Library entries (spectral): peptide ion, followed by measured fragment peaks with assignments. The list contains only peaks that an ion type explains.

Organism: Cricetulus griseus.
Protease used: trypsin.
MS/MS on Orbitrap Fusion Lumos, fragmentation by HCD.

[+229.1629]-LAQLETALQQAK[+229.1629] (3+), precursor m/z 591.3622
MZ=230.171|INT=353 = intact tag
MZ=242.150|INT=85 = QL internal
MZ=315.260|INT=52 = a1
MZ=343.255|INT=118 = b1
MZ=376.277|INT=612 = y1
MZ=414.292|INT=245 = b2
MZ=447.313|INT=819 = y2
MZ=514.357|INT=54 = a3
MZ=542.351|INT=999 = b3
MZ=557.362|INT=61 = y3-H2O
MZ=558.346|INT=192 = y3-NH3
MZ=575.372|INT=607 = y3
MZ=627.440|INT=66 = a4
MZ=638.408|INT=60 = b4-NH3
MZ=655.435|INT=661 = b4
MZ=685.419|INT=57 = y4-H2O
MZ=686.404|INT=320 = y4-NH3
MZ=703.431|INT=350 = y4
MZ=756.482|INT=76 = a5
MZ=784.478|INT=562 = b5
MZ=816.515|INT=101 = y5
MZ=857.528|INT=68 = a6
MZ=867.515|INT=380 = b6-H2O
MZ=885.525|INT=411 = b6
MZ=928.568|INT=79 = a7
MZ=938.552|INT=214 = b7-H2O
MZ=956.562|INT=493 = b7
MZ=1069.646|INT=101 = b8
ID confidence: firm

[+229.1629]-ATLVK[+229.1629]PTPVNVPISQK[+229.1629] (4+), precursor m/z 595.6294
MZ=169.134|INT=55 = PV-CO internal
MZ=171.113|INT=19 = PT-CO internal
MZ=181.097|INT=21 = PT-H2O internal
MZ=183.149|INT=250 = PI-CO internal
MZ=197.129|INT=44 = PV internal
MZ=199.108|INT=23 = PT internal
MZ=211.144|INT=71 = PI internal
MZ=230.170|INT=265 = intact tag
MZ=273.213|INT=22 = a1
MZ=298.176|INT=38 = TPV internal
MZ=301.208|INT=47 = b1
MZ=311.172|INT=139 = PVN internal
MZ=376.276|INT=242 = y1
MZ=401.255|INT=98 = y5²⁺
MZ=486.337|INT=713 = b5²⁺
MZ=487.308|INT=47 = y2-NH3
MZ=504.335|INT=131 = y2
MZ=509.273|INT=25 = PTPVN internal
MZ=515.340|INT=113 = b3
MZ=534.864|INT=18 = b6²⁺
MZ=573.356|INT=28 = y3-H2O
MZ=574.340|INT=19 = y3-NH3
MZ=576.382|INT=118 = b7-H2O²⁺
MZ=585.387|INT=489 = b7²⁺
MZ=591.367|INT=732 = y3
MZ=614.408|INT=75 = b4
MZ=683.448|INT=290 = b9²⁺
MZ=704.451|INT=187 = y4
MZ=731.464|INT=25 = b10-H2O²⁺
MZ=740.469|INT=999 = b10²⁺
MZ=790.003|INT=119 = b11²⁺
MZ=801.503|INT=510 = y5
MZ=971.665|INT=61 = b5
MZ=1169.766|INT=26 = b7
ID confidence: firm

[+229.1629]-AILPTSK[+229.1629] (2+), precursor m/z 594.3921
MZ=230.170|INT=666 = intact tag
MZ=273.212|INT=182 = a1
MZ=301.207|INT=503 = b1
MZ=376.276|INT=115 = y1
MZ=386.297|INT=158 = a2
MZ=414.291|INT=688 = b2
MZ=445.296|INT=19 = y2-H2O
MZ=463.307|INT=152 = y2
MZ=499.380|INT=84 = a3
MZ=527.376|INT=487 = b3
MZ=546.345|INT=23 = y3-H2O
MZ=564.355|INT=95 = y3
MZ=643.396|INT=40 = y4-H2O
MZ=661.408|INT=999 = y4
MZ=725.476|INT=42 = b5
MZ=774.492|INT=266 = y5
MZ=887.576|INT=132 = y6
ID confidence: firm

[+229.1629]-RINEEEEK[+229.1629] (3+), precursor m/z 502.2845
MZ=193.639|INT=121 = b1²⁺
MZ=230.170|INT=999 = intact tag
MZ=371.725|INT=136 = b4²⁺
MZ=376.277|INT=622 = y1
MZ=386.272|INT=99 = b1
MZ=436.246|INT=222 = b5²⁺
MZ=482.330|INT=173 = b2-NH3
MZ=487.309|INT=142 = y2-H2O
MZ=496.282|INT=99 = precursor-H2O³⁺
MZ=505.320|INT=395 = y2
MZ=551.291|INT=98 = y7-H2O²⁺
MZ=565.287|INT=111 = b7²⁺
MZ=596.372|INT=347 = b3-NH3
MZ=616.350|INT=146 = y3-H2O
MZ=634.361|INT=466 = y3
MZ=725.416|INT=396 = b4-NH3
MZ=745.396|INT=83 = y4-H2O
MZ=763.406|INT=172 = y4
MZ=854.458|INT=167 = b5-NH3
MZ=972.531|INT=96 = a6
MZ=983.502|INT=85 = b6-NH3
MZ=1000.526|INT=84 = b6
ID confidence: firm

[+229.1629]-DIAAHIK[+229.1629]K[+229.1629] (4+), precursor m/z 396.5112
MZ=181.108|INT=39 = AH-CO internal
MZ=209.103|INT=73 = AH internal
MZ=223.155|INT=135 = HI-CO internal
MZ=230.170|INT=605 = intact tag
MZ=251.150|INT=41 = HI internal
MZ=328.564|INT=56 = y4³⁺
MZ=345.198|INT=853 = b1
MZ=367.271|INT=512 = y2²⁺
MZ=369.211|INT=35 = b5²⁺
MZ=376.276|INT=353 = y1
MZ=423.812|INT=646 = y3²⁺
MZ=430.286|INT=315 = a2
MZ=458.281|INT=754 = b2
MZ=471.349|INT=59 = IK[+229.1629] internal
MZ=492.342|INT=175 = y4²⁺
MZ=501.324|INT=127 = a3
MZ=527.861|INT=49 = y5²⁺
MZ=529.319|INT=999 = b3
MZ=572.362|INT=159 = a4
MZ=600.355|INT=689 = b4
MZ=709.420|INT=29 = a5
MZ=733.534|INT=29 = y2
MZ=737.415|INT=39 = b5
ID confidence: firm